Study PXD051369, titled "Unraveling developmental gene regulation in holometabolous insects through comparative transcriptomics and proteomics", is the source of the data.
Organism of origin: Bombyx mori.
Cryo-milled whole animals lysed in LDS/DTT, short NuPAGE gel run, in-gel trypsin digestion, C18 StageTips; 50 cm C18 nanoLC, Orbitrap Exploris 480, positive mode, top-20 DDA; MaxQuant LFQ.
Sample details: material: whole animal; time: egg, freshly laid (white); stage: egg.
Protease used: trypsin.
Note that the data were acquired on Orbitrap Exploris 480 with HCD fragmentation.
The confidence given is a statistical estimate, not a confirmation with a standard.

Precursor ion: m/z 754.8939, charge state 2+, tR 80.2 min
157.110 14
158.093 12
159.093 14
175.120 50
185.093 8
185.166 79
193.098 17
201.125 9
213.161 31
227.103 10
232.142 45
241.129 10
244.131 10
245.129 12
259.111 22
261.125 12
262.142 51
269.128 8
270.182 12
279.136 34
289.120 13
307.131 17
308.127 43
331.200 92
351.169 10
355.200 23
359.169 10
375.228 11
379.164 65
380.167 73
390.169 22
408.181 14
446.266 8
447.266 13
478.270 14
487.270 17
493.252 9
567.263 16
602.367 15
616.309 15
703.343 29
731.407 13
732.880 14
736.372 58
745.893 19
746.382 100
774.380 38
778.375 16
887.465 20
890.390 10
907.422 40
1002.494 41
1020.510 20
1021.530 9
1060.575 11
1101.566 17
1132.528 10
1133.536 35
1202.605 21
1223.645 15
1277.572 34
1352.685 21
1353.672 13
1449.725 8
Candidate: REYTVEEILNSR (very strong, 99%)
Modified residues: none; Molecular formula: C64H105N19O23; Theoretical neutral mass: 1507.7631 Da; Precursor error: +6.7 ppm; Intensity explained: 27%; Bonds covered: 7 of 11; Neutral mass: 1507.773 Da
Marked peaks:
y1 175.120
y5 602.367
y6 731.407
y9 1060.575
y10 1223.645
y11 1352.685
b6 778.375
b7 907.422
b8 1020.510
y1-H2O 157.110
y1-NH3 158.093
y2-NH3 245.129
y3-NH3 359.169
b2-NH3 269.128
b7-NH3 890.390
b8-H2O 1002.494
parent-H2O²⁺ 745.893
parent-NH3²⁺ 746.382